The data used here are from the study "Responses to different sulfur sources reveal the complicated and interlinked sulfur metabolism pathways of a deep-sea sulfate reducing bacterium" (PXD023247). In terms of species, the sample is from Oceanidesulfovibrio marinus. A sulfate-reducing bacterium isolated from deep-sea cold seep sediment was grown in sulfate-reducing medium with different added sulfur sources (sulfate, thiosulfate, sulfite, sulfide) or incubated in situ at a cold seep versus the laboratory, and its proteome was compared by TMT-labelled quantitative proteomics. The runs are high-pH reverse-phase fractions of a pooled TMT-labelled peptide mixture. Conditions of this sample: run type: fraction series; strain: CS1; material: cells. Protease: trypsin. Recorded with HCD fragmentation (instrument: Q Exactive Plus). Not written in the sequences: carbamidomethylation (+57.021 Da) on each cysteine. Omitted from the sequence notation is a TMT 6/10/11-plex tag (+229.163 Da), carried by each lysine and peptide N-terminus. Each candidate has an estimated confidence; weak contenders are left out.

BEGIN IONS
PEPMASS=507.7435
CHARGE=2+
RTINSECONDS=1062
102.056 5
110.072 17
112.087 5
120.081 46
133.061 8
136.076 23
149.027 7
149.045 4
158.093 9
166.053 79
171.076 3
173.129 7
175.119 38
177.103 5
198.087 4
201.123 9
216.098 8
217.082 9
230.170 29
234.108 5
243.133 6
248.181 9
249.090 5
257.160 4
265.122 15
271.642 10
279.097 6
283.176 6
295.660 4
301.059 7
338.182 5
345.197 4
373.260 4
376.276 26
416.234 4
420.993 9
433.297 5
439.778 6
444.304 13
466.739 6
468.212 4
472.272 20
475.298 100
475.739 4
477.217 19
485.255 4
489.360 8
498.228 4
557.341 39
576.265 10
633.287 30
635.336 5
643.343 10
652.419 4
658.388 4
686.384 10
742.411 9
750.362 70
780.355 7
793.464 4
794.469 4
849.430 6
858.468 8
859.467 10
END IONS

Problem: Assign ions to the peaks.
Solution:
mz,ion
166.053,y1 +M(ox)
265.122,y2 +V
472.272,b3 +GGQ
635.336,b4 +Y
750.362,b5 +D
849.430,b6 +V
102.056,y1-CH4SO
201.123,y2-CH4SO
475.739,precursor-CH4SO++
136.076,imm Y
230.170,cleaved tag

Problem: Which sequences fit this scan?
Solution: GGQYDVM(ox)
Probability correct: 95%

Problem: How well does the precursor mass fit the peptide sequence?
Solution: Theoretical m/z = 507.7418, thus error = +3.3 ppm.

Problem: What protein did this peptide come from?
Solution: Sugar ABC transporter substrate-binding protein (E8L03_11650, A0ABX6NKW4), residues 66 to 72 (not unique: other genes encoding it, 1).

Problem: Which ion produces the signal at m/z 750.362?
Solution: mz=750.362; ion=b5; description=the first 5 residues (GGQYD), charge 1+

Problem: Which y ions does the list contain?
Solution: y1 and y2.